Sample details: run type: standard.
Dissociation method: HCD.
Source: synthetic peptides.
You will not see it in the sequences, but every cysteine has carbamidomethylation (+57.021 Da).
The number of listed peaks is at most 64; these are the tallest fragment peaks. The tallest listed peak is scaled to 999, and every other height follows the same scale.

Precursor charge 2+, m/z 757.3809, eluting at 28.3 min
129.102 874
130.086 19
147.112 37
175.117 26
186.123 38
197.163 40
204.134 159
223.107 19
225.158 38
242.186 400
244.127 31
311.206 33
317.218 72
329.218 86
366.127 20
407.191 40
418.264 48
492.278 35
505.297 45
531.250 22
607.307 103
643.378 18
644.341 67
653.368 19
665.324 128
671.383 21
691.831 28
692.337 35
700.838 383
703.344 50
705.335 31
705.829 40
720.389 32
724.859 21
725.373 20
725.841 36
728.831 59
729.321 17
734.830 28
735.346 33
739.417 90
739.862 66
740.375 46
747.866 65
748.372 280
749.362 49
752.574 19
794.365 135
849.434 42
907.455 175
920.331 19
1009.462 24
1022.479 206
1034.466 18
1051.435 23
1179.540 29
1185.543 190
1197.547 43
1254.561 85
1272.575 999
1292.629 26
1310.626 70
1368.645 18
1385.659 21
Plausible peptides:
1. LKSYDLECSTLGK - 99%
Intensity explained: 82%
Observed mass: 1512.747 Da
Residues the ladder does not order: none
Ion assignments:
- y1-H2O+, 129.102
- y1-NH3+, 130.086
- y1+, 147.112
- y2-H2O+, 186.123
- y2+, 204.134
- b2-NH3+, 225.158
- b2+, 242.186
- b3-H2O+, 311.206
- y3+, 317.218
- b3+, 329.218
- internal SYD, 366.127
- y4+, 418.264
- b4+, 492.278
- y5+, 505.297
- b5+, 607.307
- y6+, 665.324
- y12-H2O++, 691.831
- y12-H2O++ isotope, 692.337
- y12++, 700.838
- b6+, 720.389
- precursor-H2O++, 748.372
- y7+, 794.365
- b7+, 849.434
- y8+, 907.455
- b8+, 1009.462
- y9+, 1022.479
- b10-H2O+, 1179.540
- y10+, 1185.543
- b10+, 1197.547
- y11-H2O+, 1254.561
- y11+, 1272.575
- b11+, 1310.626